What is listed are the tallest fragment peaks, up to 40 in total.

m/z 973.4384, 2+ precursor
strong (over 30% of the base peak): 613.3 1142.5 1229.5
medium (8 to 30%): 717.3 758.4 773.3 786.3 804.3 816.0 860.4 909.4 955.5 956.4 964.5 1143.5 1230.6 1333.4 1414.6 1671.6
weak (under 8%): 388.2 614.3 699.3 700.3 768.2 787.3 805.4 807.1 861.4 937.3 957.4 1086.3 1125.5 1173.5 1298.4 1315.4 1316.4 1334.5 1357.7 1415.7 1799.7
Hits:
1. WEDTGQSPANSC[Carbamidomethyl]PQIQK (very strong, 99%)
Formula: C81H124N24O30S
Calculated mass: 1944.8636 Da
Backbone bonds with an ion: 12 of 16
Peak labels: 388.2 = y3+; 613.3 = y5+; 773.3 = y6+; 860.4 = y7+; 1142.5 = y10+; 1229.5 = y11+; 1357.7 = y12+; 1414.6 = y13+; 758.4 = y14++; 816.0 = y15++; 717.3 = b6+; 804.3 = b7+; 1086.3 = b10+; 1173.5 = b11+; 1333.4 = b12+; 1671.6 = b15+; 1799.7 = b16+; 1125.5 = y10-NH3+; 807.1 = y15-H2O++; 699.3 = b6-H2O+; 786.3 = b7-H2O+; 1315.4 = b12-H2O+; 964.5 = p-H2O++; 614.3 = y5+ iso1; 805.4 = b7+ iso1; 861.4 = y7+ iso1; 1143.5 = y10+ iso1; 1230.6 = y11+ iso1; 1334.5 = b12+ iso1; 1415.7 = y13+ iso1

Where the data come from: Synthetic tryptic peptide pools, 1 h LC gradient, Orbitrap Fusion Lumos, DDA with HCD, ion trap CID, ETD fragmentation methods. Sample details: run type: standard; material: synthetic tryptic peptide pool. Spectra were acquired by CID fragmentation. Expect fragment mass errors of up to 0.5 m/z. The peptides are synthetic standards.